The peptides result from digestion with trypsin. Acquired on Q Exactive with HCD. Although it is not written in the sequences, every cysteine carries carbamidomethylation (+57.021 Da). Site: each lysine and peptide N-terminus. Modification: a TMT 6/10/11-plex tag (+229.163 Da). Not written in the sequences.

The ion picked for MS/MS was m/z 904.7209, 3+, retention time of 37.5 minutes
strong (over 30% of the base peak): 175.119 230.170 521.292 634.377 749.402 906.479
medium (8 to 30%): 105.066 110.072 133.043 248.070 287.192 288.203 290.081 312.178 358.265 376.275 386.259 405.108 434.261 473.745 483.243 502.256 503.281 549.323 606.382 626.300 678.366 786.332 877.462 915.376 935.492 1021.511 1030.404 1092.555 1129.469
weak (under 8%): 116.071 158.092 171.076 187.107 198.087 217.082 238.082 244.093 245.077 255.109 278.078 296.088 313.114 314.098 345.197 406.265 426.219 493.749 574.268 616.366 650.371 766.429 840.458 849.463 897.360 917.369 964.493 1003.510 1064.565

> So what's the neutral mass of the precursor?
Evaluating 3 × (m/z − 1.00728) gives 2711.141 Da.

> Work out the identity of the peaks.
y1 at 175.119 | y2 at 312.178 | y3 at 426.219 | y4 at 483.243 | y5 at 626.300 | y6 at 786.332 | y7 at 915.376 | y8 at 1030.404 | y9 at 1129.469 | b1 at 287.192 | b2 at 434.261 | b3 at 521.292 | b4 at 634.377 | b5 at 749.402 | b6 at 877.462 | b7 at 964.493 | b8 at 1021.511 | b9 at 1092.555 | y1-NH3 at 158.092 | y7-H2O at 897.360 | b3-H2O at 503.281 | b4-H2O at 616.366 | b8-H2O at 1003.510 | a2 at 406.265 | a4 at 606.382 | a6 at 849.463 | internal ED-CO at 217.082 | internal DQ at 244.093 | internal ED at 245.077 | internal SC at 248.070 | internal CE at 290.081 | internal CED at 405.108 | imm(H) at 110.072 | imm(C(cam)) at 133.043 | cleaved tag at 230.170

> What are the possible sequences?
GFSLDQSGASCEDVDECE(me)GNHR
Reliability: 0.90
Also possible: -

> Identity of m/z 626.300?
m/z 626.300 is labelled y5, which refers to the last 5 residues (EGNHR), charge 1+.

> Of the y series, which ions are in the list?
y1, y2, y3, y4, y5, y6, y7, y8 and y9.

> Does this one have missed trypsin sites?
Count: 0.

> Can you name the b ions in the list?
b1, b2, b3, b4, b5, b6, b7, b8 and b9.